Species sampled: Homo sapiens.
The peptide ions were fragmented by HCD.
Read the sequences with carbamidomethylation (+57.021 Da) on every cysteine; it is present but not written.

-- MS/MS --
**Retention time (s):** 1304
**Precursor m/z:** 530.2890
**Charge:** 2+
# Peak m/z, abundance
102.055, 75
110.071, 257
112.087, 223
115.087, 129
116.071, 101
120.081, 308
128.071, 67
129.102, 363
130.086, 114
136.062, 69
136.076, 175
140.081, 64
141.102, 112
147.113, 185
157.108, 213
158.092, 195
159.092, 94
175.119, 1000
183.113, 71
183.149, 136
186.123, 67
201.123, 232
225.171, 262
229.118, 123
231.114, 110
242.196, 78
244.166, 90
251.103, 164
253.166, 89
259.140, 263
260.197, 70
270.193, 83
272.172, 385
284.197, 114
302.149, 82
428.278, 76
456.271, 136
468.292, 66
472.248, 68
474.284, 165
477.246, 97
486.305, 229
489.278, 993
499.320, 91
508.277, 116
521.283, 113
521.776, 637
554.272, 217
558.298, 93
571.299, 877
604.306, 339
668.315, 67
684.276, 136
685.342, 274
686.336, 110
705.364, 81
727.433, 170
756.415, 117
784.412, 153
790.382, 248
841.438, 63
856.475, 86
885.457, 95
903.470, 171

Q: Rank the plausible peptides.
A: RIWN(deam)NVTR
Probability correct: 99%

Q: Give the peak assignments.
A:
m/z 175.12: y1
m/z 489.28: y4
m/z 571.30: b4
m/z 521.78: parent-NH3++
m/z 604.31: y5
m/z 685.34: b5
m/z 259.14: y2-NH3
m/z 790.38: y6
m/z 201.12: int VT
m/z 112.09: Imm-R-NH3
m/z 554.27: b4-NH3
m/z 157.11: y1-H2O
m/z 158.09: y1-NH3
m/z 903.47: y7
m/z 784.41: b6
m/z 456.27: b3
m/z 756.42: a6
m/z 521.28: parent-H2O++
m/z 885.46: b7
m/z 159.09: Imm-W
m/z 253.17: b2-NH3
m/z 270.19: b2
m/z 242.20: a2
m/z 428.28: a3
m/z 183.11: int VT-H2O
m/z 472.25: y4-NH3
m/z 668.32: b5-NH3

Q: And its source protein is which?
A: Valine--tRNA ligase (VARS1, P26640), residues 182 to 189.

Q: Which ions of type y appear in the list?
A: y1, y4, y5, y6 and y7.